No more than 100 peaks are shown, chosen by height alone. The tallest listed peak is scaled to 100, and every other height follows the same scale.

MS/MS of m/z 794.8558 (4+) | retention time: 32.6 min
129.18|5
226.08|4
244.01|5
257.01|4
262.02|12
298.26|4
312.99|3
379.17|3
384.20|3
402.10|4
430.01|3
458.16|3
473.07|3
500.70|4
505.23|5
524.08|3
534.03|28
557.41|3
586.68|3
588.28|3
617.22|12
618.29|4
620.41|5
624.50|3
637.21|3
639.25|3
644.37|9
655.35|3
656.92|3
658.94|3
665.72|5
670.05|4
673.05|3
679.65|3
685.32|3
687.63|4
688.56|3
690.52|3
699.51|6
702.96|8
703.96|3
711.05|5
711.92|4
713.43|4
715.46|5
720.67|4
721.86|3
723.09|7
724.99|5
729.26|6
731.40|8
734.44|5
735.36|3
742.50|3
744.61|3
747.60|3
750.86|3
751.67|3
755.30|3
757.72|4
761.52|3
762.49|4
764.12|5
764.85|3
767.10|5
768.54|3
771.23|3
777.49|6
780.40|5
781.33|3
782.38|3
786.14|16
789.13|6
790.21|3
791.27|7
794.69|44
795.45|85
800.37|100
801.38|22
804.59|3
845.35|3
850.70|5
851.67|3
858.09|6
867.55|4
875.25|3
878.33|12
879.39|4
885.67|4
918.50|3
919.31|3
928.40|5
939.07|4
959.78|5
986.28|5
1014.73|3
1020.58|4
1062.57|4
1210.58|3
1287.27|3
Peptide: GDAMKAGEMGGGSGNTGVPGASPAAEGNKN[Deamidated]QDSR
Confidence: likely
Runners-up: GDAMKAGEMGGGSGNTGVPGASPAAEGN[Deamidated]KNQDSR [unlikely]
Same sequence; the site is what is uncertain.
Measured neutral mass: 3175.394 Da
Peak labels for the leading candidate: y16^2+ 800.37; y18^2+ 878.33; y2 262.02; y12^2+ 644.37; y4 505.23; y5 620.41; b12 1062.57

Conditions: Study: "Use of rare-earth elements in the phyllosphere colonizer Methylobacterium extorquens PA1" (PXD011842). Source organism: Methylorubrum extorquens PA1. The sample: strain: PA1; material: bacterial cells; setting: in planta (Arabidopsis thaliana phyllosphere). Enzyme: trypsin. Acquired on Orbitrap Fusion with HCD. Fragments were measured at unit resolution, so match them within 0.5 m/z.